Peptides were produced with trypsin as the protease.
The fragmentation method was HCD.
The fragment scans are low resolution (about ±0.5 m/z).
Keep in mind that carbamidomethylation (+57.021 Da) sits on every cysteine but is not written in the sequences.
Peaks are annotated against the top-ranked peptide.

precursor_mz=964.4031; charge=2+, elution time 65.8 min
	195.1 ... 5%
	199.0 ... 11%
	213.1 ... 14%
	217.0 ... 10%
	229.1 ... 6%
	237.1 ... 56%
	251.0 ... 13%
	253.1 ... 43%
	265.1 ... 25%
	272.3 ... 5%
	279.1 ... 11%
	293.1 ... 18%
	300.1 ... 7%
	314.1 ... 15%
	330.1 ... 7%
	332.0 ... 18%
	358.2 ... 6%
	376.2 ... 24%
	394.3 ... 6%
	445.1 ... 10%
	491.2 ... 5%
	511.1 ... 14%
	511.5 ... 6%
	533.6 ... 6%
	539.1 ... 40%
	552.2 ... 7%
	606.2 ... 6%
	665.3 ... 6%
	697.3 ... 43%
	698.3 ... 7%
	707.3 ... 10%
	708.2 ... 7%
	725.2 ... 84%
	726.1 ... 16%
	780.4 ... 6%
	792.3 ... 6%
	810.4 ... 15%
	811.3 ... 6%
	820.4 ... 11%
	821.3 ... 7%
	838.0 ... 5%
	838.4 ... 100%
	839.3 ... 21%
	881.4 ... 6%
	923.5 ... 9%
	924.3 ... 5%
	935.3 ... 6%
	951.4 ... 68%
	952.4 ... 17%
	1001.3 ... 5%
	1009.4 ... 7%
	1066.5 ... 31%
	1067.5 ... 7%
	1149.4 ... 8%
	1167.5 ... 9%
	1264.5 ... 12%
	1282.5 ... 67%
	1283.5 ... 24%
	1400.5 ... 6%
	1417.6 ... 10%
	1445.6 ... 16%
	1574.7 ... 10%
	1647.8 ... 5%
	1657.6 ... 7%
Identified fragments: 253.1 = y2, 539.1 = b5, 725.2 = b6, 838.4 = b7, 951.4 = b8, 1066.5 = b9, 1167.5 = b10, 1282.5 = b11, 1445.6 = b12, 1574.7 = b13, 707.3 = b6-H2O, 820.4 = b7-H2O, 1149.4 = b10-H2O, 1264.5 = b11-H2O, 1657.6 = b14-H2O, 511.1 = a5, 697.3 = a6, 810.4 = a7, 923.5 = a8, 1417.6 = a12, 1647.8 = a14, 726.1 = b6 M+1, 839.3 = b7 M+1, 952.4 = b8 M+1, 1067.5 = b9 M+1, 1283.5 = b11 M+1
Plausible peptides:
  GNDDHWIIDTDYETYA (confidence 99%)
PTMs: none
Molecular formula: C85H114N20O32
Calculated mass: 1926.7908 Da
Backbone bonds with an ion: 10 of 15
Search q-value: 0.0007
Measured neutral mass: 1926.792 Da
Stretches of unproven order: G1-H5, Y15-A16